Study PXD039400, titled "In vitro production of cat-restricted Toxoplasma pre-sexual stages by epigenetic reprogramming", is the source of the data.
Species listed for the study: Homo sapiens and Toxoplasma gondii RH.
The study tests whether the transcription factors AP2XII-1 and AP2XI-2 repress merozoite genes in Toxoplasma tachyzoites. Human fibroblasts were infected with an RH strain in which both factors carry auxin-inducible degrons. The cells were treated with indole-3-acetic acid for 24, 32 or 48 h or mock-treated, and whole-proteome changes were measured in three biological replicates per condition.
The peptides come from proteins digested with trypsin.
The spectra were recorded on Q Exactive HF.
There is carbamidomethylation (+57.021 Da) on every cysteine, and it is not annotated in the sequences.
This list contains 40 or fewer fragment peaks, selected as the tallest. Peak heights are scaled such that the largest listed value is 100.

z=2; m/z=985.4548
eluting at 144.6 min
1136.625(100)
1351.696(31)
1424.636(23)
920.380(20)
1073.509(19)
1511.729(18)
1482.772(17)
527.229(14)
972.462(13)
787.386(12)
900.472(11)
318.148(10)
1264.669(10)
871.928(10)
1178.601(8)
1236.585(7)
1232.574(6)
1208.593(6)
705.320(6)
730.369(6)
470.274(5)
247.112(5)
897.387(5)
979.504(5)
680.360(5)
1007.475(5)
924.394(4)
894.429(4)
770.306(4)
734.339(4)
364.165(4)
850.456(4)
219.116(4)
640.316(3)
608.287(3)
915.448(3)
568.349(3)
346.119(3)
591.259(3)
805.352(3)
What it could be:
1. M[Oxidation]VAVEGMYTGQFIYCGK: fairly confident
PTMs: oxidation on M1
Theoretical neutral mass: 1968.8784 Da
Error: +8.5 ppm
Explained intensity: 29%
Protein: 60S ribosomal protein L8, putative (BN1205_045200, B9PU56)
Species: Toxoplasma gondii
Residues whose order the peaks leave open: M1-V2, V4-E5, G6-M7, C15-K17
Annotation:
1424.636	y12
1073.509	y9
527.229	y4
972.462	y8
787.386	y6
318.148	b3
1236.585	y10
247.112	b2
897.387	b8
364.165	y3
219.116	a2
640.316	y5
915.448	y7